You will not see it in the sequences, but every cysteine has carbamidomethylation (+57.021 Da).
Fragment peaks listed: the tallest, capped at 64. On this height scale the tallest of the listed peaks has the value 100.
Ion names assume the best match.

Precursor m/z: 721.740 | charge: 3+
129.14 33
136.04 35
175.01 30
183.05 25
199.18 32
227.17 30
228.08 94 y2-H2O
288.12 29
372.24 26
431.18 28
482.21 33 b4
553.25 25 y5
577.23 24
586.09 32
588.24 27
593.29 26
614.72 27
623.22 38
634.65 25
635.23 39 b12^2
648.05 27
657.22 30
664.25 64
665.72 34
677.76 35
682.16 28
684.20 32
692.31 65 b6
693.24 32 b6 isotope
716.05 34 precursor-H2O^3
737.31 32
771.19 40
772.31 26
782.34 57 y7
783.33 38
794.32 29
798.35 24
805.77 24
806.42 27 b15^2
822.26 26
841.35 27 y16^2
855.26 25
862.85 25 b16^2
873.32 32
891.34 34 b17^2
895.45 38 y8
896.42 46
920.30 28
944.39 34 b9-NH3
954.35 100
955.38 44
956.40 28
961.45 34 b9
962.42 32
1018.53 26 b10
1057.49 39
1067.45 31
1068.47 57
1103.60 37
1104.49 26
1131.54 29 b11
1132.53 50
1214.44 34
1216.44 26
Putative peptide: DRPIPIPGN(+0.98)GLHITQLGHVK
Conf.: 95%
Chemical formula: C97H159N29O27
Monoisotopic mass: 2162.1960 Da
Bonds covered: 10 of 19
Protein: UDP-glucose 4-epimerase (Tery_4630, Q10VX2)
Organism: Trichodesmium erythraeum
Residues the ladder does not order: D1-I4, P5-I6, P7-N9, T14-Q15, H18-K20

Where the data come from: The sample was obtained from Trichodesmium erythraeum IMS101. The proteins underwent trypsin digestion. Instrument | Orbitrap Fusion. Fragment m/z values are accurate only to about 0.5.